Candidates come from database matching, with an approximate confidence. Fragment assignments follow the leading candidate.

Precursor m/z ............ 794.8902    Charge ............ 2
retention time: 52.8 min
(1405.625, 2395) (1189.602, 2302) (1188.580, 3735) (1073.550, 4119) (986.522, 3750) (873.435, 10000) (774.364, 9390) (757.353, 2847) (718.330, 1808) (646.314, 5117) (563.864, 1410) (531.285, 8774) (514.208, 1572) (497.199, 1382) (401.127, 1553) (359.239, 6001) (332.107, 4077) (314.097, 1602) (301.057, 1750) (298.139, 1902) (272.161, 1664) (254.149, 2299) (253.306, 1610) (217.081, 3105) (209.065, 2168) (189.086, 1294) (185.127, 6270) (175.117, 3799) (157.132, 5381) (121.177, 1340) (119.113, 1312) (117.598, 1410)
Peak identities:
mz,ion
873.435,y(8)+
774.364,y(7)+
531.285,y(5)+
185.127,b(2)+
359.239,y(3)+
157.132,a(2)+
646.314,y(6)+
1073.550,y(10)+
332.107,int SED
175.117,y(1)+
986.522,y(9)+
1188.580,y(11)+
217.081,int SE
757.353,y(7)-NH3+
254.149,b(3)-H2O+
272.161,b(3)+
314.097,int SED-H2O
189.086,int SE-CO
Likeliest peptide: IASEDSLVQDGDAIR
Certainty: confident, 99%
Mods: none
Precursor mass error: -5.1 ppm
Share of listed intensity explained: 78%
Backbone bonds with an ion: 11 of 14
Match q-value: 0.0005
Taxon: Nitrospira moscoviensis

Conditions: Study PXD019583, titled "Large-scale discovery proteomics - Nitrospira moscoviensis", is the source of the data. This sample is of Nitrospira moscoviensis origin. Sample conditions: run type: fraction series; strain: M-1; genome: NZ_CP011801.1; material: cells; medium: NOB mineral salts medium with nitrite; setting: membrane bioreactor, steady state; extract: soluble protein fraction, high pH reversed-phase fractionated; fraction: high pH fraction 1. The peptides come from proteins digested with trypsin. Spectrometer: Q Exactive.